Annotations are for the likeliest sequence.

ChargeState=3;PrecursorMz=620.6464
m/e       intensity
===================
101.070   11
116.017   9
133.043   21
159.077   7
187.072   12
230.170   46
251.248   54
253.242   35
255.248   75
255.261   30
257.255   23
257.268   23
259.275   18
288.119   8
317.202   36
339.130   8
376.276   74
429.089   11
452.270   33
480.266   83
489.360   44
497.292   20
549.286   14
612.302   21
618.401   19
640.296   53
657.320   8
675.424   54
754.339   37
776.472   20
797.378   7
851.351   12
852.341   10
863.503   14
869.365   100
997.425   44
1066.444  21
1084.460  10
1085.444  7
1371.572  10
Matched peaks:
| m/z | ion |
|---|---|
| 376.276 | y1 |
| 489.360 | y2 |
| 618.401 | y3 |
| 675.424 | y4 |
| 776.472 | y5 |
| 863.503 | y6 |
| 317.202 | b1 |
| 480.266 | b2 |
| 640.296 | b3 |
| 754.339 | b4 |
| 869.365 | b5 |
| 997.425 | b6 |
| 1084.460 | b7 |
| 1371.572 | b10 |
| 851.351 | b5-18 |
| 852.341 | b5-17 |
| 1066.444 | b7-18 |
| 452.270 | a2 |
| 612.302 | a3 |
| 159.077 | int TG |
| 187.072 | int GE |
| 288.119 | int TGE |
| 101.070 | imm(Q) |
| 133.043 | imm(C(cam)) |
| 230.170 | cleaved tag |
Putative peptide: [TMT6plex]-SYC[Carbamidomethyl]NDQSTGEIK[TMT6plex]
ID confidence: 99%
Theoretical neutral mass: 1858.9137 Da
Backbone bonds with an ion: 11 of 11
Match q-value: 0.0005
Protein: Hypoxanthine phosphoribosyltransferase (A0A3Q2G286)
Residues: 104-115
Precursor neutral mass: 1858.917 Da
Residues the ladder does not order: none

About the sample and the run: The sample comes from Cyprinodon variegatus. Sample details: run type: fraction series; material: liver; sex: male; TMT mix: 5 ethinyl estradiol 100 ng/L pools and 5 solvent control (DMSO) pools; time: 7 days exposure. Protein cleavage by trypsin. Run on LTQ Orbitrap Elite.